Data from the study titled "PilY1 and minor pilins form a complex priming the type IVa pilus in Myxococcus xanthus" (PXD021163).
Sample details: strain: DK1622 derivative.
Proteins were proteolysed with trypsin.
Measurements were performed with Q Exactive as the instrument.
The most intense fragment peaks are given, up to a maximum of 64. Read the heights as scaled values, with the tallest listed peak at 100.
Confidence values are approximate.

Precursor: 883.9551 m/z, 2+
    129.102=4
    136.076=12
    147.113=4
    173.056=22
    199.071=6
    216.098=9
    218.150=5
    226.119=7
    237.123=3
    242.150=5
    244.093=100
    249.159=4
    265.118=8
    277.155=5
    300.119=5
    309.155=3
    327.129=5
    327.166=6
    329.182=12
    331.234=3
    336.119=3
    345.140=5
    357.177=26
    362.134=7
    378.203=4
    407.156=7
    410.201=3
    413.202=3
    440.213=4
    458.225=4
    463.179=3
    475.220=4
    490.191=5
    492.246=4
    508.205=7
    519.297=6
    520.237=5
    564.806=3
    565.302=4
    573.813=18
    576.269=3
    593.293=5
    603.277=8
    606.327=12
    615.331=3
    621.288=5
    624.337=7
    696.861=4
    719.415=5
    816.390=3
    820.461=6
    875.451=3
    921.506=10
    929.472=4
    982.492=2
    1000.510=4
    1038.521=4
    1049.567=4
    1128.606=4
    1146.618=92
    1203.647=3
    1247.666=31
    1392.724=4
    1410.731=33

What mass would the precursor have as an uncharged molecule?
The expression (m/z − 1.00728) × 2 evaluates to 1765.896 Da.

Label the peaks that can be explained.
* 147.11 = y1 +K
* 218.15 = y2 +A
* 331.23 = y3 +L
* 519.30 = y5 +GM
* 606.33 = y6 +S
* 719.42 = y7 +L
* 820.46 = y8 +T
* 921.51 = y9 +T
* 1049.57 = y10 +Q
* 1146.62 = y11 +P
* 573.81 = y11^2
* 1247.67 = y12 +T
* 624.34 = y12^2
* 1410.73 = y13 +Y
* 173.06 = b2 +DG
* 244.09 = b3 +A
* 357.18 = b4 +I
* 520.24 = b5 +Y
* 621.29 = b6 +T
* 129.10 = y1-H2O
* 1128.61 = y11-H2O
* 564.81 = y11-H2O^2
* 565.30 = y11-NH3^2
* 615.33 = y12-H2O^2
* 1392.72 = y13-H2O
* 696.86 = y13-H2O^2
* 603.28 = b6-H2O
* 216.10 = a3
* 329.18 = a4
* 492.25 = a5
* 593.29 = a6
* 226.12 = int PQ
* 237.12 = int YT-CO
* 242.15 = int GAI
* 249.16 = int IY-CO
* 265.12 = int YT
* 277.16 = int IY
* 309.16 = int TPQ-H2O
* 327.17 = int TPQ
* 378.20 = int IYT
* 136.08 = immonium Y

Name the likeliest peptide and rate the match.
DGAIYTPQTTLSGMLAK (0.99)

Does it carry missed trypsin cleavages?
It has none.

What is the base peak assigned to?
It is b3 at m/z 244.093: the first 3 residues (DGA), charge 1+.

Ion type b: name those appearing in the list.
b2, b3, b4, b5 and b6.